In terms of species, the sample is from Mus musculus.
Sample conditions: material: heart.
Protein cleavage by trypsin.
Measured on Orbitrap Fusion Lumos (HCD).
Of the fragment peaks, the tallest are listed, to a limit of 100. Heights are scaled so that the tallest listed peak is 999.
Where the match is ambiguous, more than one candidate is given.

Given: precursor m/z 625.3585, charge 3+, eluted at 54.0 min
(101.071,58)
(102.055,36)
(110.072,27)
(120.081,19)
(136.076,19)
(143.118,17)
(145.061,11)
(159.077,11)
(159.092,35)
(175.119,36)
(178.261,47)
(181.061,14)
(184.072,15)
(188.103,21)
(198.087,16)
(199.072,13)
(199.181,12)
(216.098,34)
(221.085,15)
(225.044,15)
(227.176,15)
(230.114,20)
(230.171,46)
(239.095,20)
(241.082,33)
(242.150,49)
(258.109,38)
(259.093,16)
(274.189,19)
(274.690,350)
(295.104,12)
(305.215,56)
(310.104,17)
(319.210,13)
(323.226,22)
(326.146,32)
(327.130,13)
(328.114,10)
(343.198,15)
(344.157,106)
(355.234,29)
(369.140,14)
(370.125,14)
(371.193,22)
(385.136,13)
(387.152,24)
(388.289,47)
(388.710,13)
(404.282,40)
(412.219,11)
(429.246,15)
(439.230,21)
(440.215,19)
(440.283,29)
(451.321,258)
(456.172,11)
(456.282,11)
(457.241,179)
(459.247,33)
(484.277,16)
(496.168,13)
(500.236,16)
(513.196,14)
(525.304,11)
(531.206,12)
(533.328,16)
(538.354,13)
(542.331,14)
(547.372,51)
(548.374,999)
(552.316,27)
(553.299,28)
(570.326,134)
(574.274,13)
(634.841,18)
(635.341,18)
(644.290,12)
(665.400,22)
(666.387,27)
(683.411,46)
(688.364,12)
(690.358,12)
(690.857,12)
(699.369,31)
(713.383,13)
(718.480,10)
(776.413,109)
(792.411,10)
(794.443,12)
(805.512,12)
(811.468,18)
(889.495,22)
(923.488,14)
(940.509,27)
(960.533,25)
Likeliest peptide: NTQIIIQEESGIPK(tmtpro)
Match confidence: 99%
Explained intensity: 73%
Cleavages seen: 11 of 13
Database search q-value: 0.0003
Species: Mus musculus
Neutral mass: 1873.054 Da
Order not shown by the fragments: N1-T2, G11-I12
Fragment assignments: 101.071 = immonium Q, 102.055 = immonium E, 145.061 = int(SG), 188.103 = a2, 198.087 = b2-H2O, 199.072 = b2-NH3, 199.181 = int(II-CO), 216.098 = b2, 227.176 = int(II), 230.114 = int(TQ), 241.082 = int(EE-H2O), 242.150 = int(QI), 258.109 = int(QE), 259.093 = int(EE), 274.690 = y2²⁺, 305.215 = intact tag, 326.146 = b3-H2O, 327.130 = b3-NH3, 343.198 = int(TQI), 344.157 = b3, 355.234 = int(QII), 369.140 = int(QEE-H2O), 371.193 = int(IQE), 387.152 = int(QEE), 429.246 = a4, 439.230 = b4-H2O, 440.215 = b4-NH3, 451.321 = y1, 456.282 = int(TQII), 457.241 = b4, 484.277 = int(IIQE), 500.236 = int(IQEE), 542.331 = a5, 548.374 = y2, 552.316 = b5-H2O, 553.299 = b5-NH3, 570.326 = b5, 665.400 = b6-H2O, 666.387 = b6-NH3, 683.411 = b6, 718.480 = y4, 794.443 = b7-NH3, 805.512 = y5, 811.468 = b7, 923.488 = b8-NH3, 940.509 = b8